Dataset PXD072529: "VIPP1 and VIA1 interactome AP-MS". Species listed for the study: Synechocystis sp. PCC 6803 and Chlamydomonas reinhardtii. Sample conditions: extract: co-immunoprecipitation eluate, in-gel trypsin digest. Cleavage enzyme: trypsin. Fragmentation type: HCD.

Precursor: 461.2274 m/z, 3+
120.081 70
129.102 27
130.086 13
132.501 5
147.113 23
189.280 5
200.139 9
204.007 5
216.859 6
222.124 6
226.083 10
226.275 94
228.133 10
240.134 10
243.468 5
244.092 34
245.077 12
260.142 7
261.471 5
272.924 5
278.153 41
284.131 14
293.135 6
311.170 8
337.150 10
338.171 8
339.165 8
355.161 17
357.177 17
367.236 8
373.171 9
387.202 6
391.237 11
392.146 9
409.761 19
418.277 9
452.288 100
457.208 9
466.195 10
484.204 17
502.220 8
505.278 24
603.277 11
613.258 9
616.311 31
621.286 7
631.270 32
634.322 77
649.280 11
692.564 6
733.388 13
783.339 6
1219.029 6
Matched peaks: 147.113: y1 +K, 278.153: y2 +M, 391.237: y3 +I, 505.278: y4 +N, 634.322: y5 +E, 733.388: y6 +V, 373.171: b3 +EKD, 502.220: b4 +E, 649.280: b5 +F, 129.102: y1-H2O, 130.086: y1-NH3, 260.142: y2-H2O, 616.311: y5-H2O, 240.134: b2-H2O, 355.161: b3-H2O, 484.204: b4-H2O, 631.270: b5-H2O, 621.286: a5, 200.139: internal NI-CO, 226.083: internal EN-H2O, 228.133: internal NI, 244.092: internal EN, 245.077: internal DE, 339.165: internal ENI-H2O, 357.177: internal ENI, 392.146: internal DEF, 120.081: F immonium
Hits: {"EKDEFVENIMK": "99%"}
Modifications: none | Elemental formula: C60H96N14O21S | Monoisotopic mass: 1380.6595 Da | Precursor error: +0.6 ppm | Backbone bonds with an ion: 8 of 10 | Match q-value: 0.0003 | Source protein: glutamate--tRNA ligase (CHLRE_11g467547v5, A8JF35) | Position in protein: 280-290 | Taxon: Chlamydomonas reinhardtii | Neutral mass: 1380.660 Da | Order not shown by the fragments: E1-D3